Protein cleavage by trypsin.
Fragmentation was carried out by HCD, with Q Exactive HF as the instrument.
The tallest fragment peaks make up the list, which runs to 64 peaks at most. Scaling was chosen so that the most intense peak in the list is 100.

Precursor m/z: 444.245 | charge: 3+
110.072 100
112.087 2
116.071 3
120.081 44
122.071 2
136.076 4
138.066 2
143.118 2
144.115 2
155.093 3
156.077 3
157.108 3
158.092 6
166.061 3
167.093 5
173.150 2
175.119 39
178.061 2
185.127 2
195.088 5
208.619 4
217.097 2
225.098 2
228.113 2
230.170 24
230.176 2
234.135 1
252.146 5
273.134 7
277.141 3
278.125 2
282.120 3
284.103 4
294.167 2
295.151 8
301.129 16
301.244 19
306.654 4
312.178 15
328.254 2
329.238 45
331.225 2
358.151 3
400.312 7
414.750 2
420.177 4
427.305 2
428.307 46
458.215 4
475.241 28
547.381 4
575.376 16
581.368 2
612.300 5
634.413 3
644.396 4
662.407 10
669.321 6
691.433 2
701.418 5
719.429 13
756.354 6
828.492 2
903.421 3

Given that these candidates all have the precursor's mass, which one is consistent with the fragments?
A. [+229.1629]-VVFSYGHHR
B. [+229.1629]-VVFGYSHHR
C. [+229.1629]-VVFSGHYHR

C ([+229.1629]-VVFSGHYHR). Tally of matched b and y ions: 9 for A, 7 for B and 13 for C.

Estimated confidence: 99%
Marked peaks: 175.119 = y1; 312.178 = y2; 475.241 = y3; 612.300 = y4; 306.654 = y4++; 669.321 = y5; 756.354 = y6; 903.421 = y7; 329.238 = b1; 428.307 = b2; 575.376 = b3; 662.407 = b4; 719.429 = b5; 157.108 = y1-H2O; 158.092 = y1-NH3; 294.167 = y2-H2O; 295.151 = y2-NH3; 458.215 = y3-NH3; 644.396 = b4-H2O; 701.418 = b5-H2O; 301.244 = a1; 400.312 = a2; 547.381 = a3; 634.413 = a4; 691.433 = a5; 167.093 = internal GH-CO; 195.088 = internal GH; 273.134 = internal HY-CO; 282.120 = internal SGH; 301.129 = internal HY; 358.151 = internal GHY; 110.072 = imm. H; 112.087 = imm. R-NH3; 120.081 = imm. F; 136.076 = imm. Y; 230.170 = whole tag